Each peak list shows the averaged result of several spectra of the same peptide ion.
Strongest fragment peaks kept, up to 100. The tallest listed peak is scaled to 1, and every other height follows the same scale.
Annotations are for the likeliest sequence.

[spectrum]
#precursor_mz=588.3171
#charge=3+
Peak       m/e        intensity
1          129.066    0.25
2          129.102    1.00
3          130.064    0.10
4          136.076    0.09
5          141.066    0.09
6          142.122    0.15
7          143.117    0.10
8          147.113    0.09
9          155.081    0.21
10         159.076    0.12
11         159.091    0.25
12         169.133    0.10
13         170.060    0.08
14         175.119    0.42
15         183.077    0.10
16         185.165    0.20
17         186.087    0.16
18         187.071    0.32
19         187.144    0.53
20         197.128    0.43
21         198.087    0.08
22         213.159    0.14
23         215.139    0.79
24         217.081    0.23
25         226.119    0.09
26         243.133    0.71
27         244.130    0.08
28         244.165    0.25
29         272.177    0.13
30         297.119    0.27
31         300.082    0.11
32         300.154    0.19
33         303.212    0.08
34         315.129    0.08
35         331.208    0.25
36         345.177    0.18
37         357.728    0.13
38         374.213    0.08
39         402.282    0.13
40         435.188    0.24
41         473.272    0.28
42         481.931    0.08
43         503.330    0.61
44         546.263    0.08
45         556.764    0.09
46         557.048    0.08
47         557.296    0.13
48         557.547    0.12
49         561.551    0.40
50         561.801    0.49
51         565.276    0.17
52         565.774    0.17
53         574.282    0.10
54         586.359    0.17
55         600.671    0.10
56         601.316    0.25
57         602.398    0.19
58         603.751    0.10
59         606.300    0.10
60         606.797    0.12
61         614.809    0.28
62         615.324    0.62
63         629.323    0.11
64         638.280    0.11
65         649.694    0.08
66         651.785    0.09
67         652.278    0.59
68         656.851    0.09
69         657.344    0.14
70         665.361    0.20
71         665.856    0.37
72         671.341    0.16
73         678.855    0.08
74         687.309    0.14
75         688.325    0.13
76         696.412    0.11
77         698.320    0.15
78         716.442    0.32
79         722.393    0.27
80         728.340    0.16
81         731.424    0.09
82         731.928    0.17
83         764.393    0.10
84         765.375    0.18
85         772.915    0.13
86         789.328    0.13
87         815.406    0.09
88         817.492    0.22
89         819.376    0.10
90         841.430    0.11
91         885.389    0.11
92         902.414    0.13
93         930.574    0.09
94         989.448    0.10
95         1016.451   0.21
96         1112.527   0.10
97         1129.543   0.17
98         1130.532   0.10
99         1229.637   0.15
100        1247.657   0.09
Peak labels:
ion	m/z
y1 +R	175.119
y2 +K	303.212
y3 +V	402.282
y4 +T	503.330
y5 +V	602.398
y6 +N	716.442
y7 +T	817.492
y8 +L	930.574
y11 +SDD	1247.657
b2 +LT	215.139
y11-H2O	1229.637
y11-H2O++	615.324
b2-H2O	197.128
a2	187.144
Proposed peptide: LTLM[+57.0215]SDDLTNVTVKR
Reliability: good, 95%
PTMs: carbamidomethylation on M4
Elemental formula: C74H131N21O26S
Monoisotopic mass: 1761.9295 Da
Matched intensity: 24%
Bond coverage: 10 of 14
Residues the ladder does not order: L1-T2, L3-M4, S5-D7

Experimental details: The biological source of the sample is Escherichia coli. The fragments were produced by HCD.